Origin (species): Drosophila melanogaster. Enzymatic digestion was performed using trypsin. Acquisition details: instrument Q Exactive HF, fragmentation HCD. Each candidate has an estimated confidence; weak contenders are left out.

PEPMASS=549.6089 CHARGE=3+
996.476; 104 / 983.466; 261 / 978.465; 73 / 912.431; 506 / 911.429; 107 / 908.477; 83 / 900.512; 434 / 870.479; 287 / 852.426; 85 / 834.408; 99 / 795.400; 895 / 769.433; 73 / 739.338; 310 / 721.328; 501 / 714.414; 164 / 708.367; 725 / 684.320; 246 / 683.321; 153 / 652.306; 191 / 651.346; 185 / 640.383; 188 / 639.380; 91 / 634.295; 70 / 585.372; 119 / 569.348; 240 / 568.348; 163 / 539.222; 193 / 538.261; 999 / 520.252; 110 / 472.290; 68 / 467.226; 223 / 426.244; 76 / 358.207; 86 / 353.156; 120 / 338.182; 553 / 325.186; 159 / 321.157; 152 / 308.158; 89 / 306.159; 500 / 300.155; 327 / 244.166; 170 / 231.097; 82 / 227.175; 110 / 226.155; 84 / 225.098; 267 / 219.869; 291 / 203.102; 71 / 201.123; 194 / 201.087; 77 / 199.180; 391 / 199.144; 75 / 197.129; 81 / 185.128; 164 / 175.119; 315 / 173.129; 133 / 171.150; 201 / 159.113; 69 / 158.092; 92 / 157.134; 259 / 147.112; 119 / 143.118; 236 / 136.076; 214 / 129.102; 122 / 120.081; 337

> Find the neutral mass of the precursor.
In daltons, 1645.805, from (m/z − 1.00728) × 3.

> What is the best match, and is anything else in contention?
SHQGELSLSGIAEYR
How sure: confident
Other contenders: n/a

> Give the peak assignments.
| m/z | ion |
|---|---|
| 175.119 | y1+ |
| 338.182 | y2+ |
| 467.226 | y3+ |
| 538.261 | y4+ |
| 651.346 | y5+ |
| 708.367 | y6+ |
| 795.400 | y7+ |
| 908.477 | y8+ |
| 225.098 | b2+ |
| 353.156 | b3+ |
| 539.222 | b5+ |
| 652.306 | b6+ |
| 739.338 | b7+ |
| 852.426 | b8+ |
| 996.476 | b10+ |
| 158.092 | y1-NH3+ |
| 321.157 | y2-NH3+ |
| 520.252 | y4-H2O+ |
| 634.295 | b6-H2O+ |
| 721.328 | b7-H2O+ |
| 834.408 | b8-H2O+ |
| 978.465 | b10-H2O+ |
| 157.134 | internal IA-CO |
| 173.129 | internal LS-CO |
| 185.128 | internal IA |
| 201.087 | internal AE |
| 201.123 | internal LS |
| 300.155 | internal GEL |
| 136.076 | imm(Y) |
Likely interfering peptide: VVSVELSPLR, charge 2, m/z 549.83; its peaks: b2+ 199.144, y4+ 472.290, y5+ 585.372, y6+ 714.414, y8+ 900.512